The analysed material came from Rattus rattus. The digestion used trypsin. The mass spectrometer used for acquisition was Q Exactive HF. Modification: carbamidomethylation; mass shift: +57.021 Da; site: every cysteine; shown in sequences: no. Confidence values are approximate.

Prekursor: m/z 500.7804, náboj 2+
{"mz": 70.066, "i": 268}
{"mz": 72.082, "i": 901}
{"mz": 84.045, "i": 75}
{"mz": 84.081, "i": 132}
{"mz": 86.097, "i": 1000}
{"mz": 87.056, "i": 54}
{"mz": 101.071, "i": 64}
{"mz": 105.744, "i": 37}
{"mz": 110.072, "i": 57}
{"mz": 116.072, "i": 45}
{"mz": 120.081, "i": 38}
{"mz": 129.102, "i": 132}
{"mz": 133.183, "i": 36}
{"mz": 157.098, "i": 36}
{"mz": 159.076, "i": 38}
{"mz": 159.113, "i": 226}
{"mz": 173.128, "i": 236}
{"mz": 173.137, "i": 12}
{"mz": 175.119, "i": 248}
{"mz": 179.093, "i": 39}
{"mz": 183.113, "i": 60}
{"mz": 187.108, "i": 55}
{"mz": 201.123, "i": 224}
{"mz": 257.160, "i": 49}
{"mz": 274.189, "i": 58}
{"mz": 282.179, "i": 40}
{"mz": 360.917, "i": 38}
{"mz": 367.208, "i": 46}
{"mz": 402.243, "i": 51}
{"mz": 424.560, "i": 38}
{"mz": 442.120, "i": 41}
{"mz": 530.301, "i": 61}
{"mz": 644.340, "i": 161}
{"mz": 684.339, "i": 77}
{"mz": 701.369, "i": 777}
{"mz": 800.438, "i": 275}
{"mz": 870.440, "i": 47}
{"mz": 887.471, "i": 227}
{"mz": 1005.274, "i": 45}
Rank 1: LSVGNQQVR, secure, 99%
PTMs: none
Calculated mass: 999.5461 Da
Error: +0.1 ppm
Intensity explained: 85%
Cleavages seen: 8 of 8
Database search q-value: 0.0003
Precursor neutral mass: 999.546 Da
Order not fixed by the main ion series: none
Ions assigned: 175.119 = y_1 | 274.189 = y_2 | 402.243 = y_3 | 530.301 = y_4 | 644.340 = y_5 | 701.369 = y_6 | 800.438 = y_7 | 887.471 = y_8 | 201.123 = b_2 | 257.160 = y_2-NH3 | 684.339 = y_6-NH3 | 870.440 = y_8-NH3 | 183.113 = b_2-H2O | 282.179 = b_3-H2O | 173.128 = a_2 | 129.102 = int VG-CO | 157.098 = int VG | 159.113 = int SV-CO | 187.108 = int SV | 72.082 = immonium V | 84.045 = immonium Q-NH3 | 86.097 = immonium L/I | 87.056 = immonium N | 101.071 = immonium Q